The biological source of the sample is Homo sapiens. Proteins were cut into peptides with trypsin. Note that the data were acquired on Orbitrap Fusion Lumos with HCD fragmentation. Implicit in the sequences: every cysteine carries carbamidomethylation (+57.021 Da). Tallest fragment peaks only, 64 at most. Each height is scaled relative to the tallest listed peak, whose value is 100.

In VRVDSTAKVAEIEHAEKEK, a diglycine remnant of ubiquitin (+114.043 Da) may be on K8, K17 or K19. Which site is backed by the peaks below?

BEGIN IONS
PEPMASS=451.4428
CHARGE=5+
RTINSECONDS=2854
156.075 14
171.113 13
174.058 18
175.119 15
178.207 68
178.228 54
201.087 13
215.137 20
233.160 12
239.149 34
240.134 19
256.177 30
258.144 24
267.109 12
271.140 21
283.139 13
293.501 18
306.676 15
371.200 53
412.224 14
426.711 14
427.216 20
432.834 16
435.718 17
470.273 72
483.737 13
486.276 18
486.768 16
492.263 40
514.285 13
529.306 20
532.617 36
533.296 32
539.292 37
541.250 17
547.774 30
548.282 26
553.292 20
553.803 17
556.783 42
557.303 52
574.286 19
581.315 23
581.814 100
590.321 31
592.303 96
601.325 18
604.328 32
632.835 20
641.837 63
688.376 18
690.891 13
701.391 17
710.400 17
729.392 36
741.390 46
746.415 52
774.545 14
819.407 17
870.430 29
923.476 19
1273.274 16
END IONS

The modification is located at K8, i.e. VRVDSTAK[+114.0429]VAEIEHAEKEK. The evidence from y6++ at 371.200, y10++ at 592.303 and y11++ at 641.837 fits K8 and not K17. The assignment to K8 agrees with y6++ at 371.200, y10++ at 592.303 and y11++ at 641.837, while the assignment to K19 does not.

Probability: 0.99
Matched peaks: 171.113 (internal VA), 201.087 (internal AE), 239.149 (b2-NH3+), 256.177 (b2+), 258.144 (y2-H2O+), 267.109 (internal EH), 371.200 (y6++), 426.711 (y7-H2O++), 435.718 (y7++), 470.273 (b4+), 486.276 (b8++), 492.263 (y8++), 529.306 (a5+), 532.617 (y13+++), 533.296 (y4+), 539.292 (b5-H2O+), 547.774 (y9-H2O++), 556.783 (y9++), 557.303 (b5+), 592.303 (y10++), 604.328 (y5+), 632.835 (y11-H2O++), 641.837 (y11++), 701.391 (a7+), 729.392 (b7+), 741.390 (y6+), 870.430 (y7+)